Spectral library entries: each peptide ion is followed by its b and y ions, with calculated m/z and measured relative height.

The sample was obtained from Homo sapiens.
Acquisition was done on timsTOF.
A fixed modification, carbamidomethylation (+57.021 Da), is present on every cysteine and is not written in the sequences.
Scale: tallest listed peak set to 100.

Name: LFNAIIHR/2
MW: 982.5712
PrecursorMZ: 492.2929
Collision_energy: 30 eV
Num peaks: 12
261.160 20 b2
312.178 7 y2
375.203 9 b3
425.262 8 y3
446.240 46 b4
538.346 40 y4
559.324 7 b5
609.383 48 y5
672.408 5 b6
723.426 100 y6
809.467 8 b7
870.494 44 y7

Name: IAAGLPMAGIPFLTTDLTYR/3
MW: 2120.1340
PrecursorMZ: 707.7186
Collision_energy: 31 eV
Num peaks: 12
313.187 100 b4
439.230 34 y3
523.324 44 b6
613.824 21 y10++
654.364 46 b7
667.341 74 y5
768.389 73 y6
782.423 53 b9
848.442 82 y15++
895.507 45 b10
982.520 47 y8
1226.642 59 y10

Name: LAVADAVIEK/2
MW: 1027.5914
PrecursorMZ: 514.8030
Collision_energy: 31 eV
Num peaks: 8
284.197 72 b3
389.239 85 y3
470.261 73 b5
674.372 100 y6
745.409 55 y7
844.477 37 y8
882.493 50 b9
915.515 50 y9

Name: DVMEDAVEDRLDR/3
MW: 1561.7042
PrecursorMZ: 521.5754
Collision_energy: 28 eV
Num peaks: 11
280.169 34 y4++
290.146 28 y2
346.143 21 b3
402.204 20 y6++
487.257 52 y8++
544.770 65 y9++
559.331 20 y4
609.291 100 y10++
661.250 24 b6
674.358 11 y5
674.812 85 y11++

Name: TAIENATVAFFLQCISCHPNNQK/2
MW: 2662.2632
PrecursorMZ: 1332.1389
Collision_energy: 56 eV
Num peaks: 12
389.214 70 y3
600.299 80 b6
600.310 72 y5
701.346 47 b7
737.369 100 y6
871.452 34 b9
897.400 70 y7
1018.520 74 b10
1097.516 46 y9
1257.546 39 y10
1645.757 47 y13
1679.846 32 b15

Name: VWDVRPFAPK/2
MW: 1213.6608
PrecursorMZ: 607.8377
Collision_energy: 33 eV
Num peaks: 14
244.166 100 y2
286.155 42 b2
315.203 47 y3
401.182 42 b3
462.271 22 y4
500.250 19 b4
559.324 28 y5
656.352 81 b5
715.425 19 y6
814.493 36 y7
900.473 13 b7
929.520 86 y8
971.510 41 b8
1115.600 45 y9

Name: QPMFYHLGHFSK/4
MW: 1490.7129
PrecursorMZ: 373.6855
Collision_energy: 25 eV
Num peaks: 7
259.640 74 y4++
413.222 51 y7++
575.294 59 y5
633.808 74 y10++
688.378 26 y6
825.437 22 y7
988.500 100 y8